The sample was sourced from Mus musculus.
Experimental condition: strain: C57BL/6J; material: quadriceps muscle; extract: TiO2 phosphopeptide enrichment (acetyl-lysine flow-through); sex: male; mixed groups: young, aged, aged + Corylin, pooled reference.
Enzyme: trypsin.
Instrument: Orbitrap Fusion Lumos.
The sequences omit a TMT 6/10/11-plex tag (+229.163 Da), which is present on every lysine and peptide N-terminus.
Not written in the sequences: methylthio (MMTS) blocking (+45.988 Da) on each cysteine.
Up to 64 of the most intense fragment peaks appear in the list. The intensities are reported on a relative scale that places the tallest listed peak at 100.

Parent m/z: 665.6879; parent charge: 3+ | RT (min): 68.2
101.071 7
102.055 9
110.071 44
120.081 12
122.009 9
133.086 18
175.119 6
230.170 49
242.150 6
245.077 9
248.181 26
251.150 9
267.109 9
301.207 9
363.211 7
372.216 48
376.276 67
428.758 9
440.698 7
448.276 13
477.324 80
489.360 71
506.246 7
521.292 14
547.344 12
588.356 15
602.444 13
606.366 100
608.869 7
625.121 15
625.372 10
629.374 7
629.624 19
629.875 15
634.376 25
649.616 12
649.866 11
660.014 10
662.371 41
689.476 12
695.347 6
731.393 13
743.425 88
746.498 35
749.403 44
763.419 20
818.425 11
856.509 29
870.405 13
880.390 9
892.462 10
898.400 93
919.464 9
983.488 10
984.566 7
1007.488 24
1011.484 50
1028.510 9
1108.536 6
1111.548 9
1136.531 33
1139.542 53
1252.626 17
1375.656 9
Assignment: AFVDSCLQLHETK
ID confidence: very high, 99%
PTMs: only the fixed ones
Elemental formula: C82[13C]8H145N19[15N]2O25S2
Calculated monoisotopic mass: 1994.0371 Da
Share of listed intensity explained: 68%
Bonds covered: 12 of 12
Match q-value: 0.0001
Protein match: Long-chain specific acyl-CoA dehydrogenase, mitochondrial (Acadl, P51174)
Protein positions: 346-358
Species: Mus musculus
Neutral mass: 1994.042 Da
Fragment matches: 101.071 (imm Q); 102.055 (imm E); 110.071 (imm H); 120.081 (imm F); 230.170 (intact tag); 242.150 (internal LQ); 251.150 (internal LH); 267.109 (internal HE); 301.207 (b(1)); 363.211 (y(4)-18^2+); 372.216 (y(4)^2+); 376.276 (y(1)); 428.758 (y(5)^2+); 448.276 (b(2)); 477.324 (y(2)); 547.344 (b(3)); 588.356 (y(3)-18); 606.366 (y(3)); 660.014 (prec-17^3+); 662.371 (b(4)); 695.347 (b(10)^2+); 731.393 (b(5)-18); 743.425 (y(4)); 749.403 (b(5)); 856.509 (y(5)); 870.405 (a(6)); 880.390 (b(6)-18); 898.400 (b(6)); 983.488 (a(7)); 984.566 (y(6)); 1011.484 (b(7)); 1111.548 (a(8)); 1139.542 (b(8)); 1252.626 (b(9))
Further peaks fit a co-eluting peptide: SGFIEEDELGSILK (3+, m/z 665.71): 489.360 (y(2)); 521.292 (b(3)); 602.444 (y(3)); 634.376 (b(4)); 689.476 (y(4)); 746.498 (y(5)); 763.419 (b(5)); 892.462 (b(6)); 1007.488 (b(7)); 1136.531 (b(8))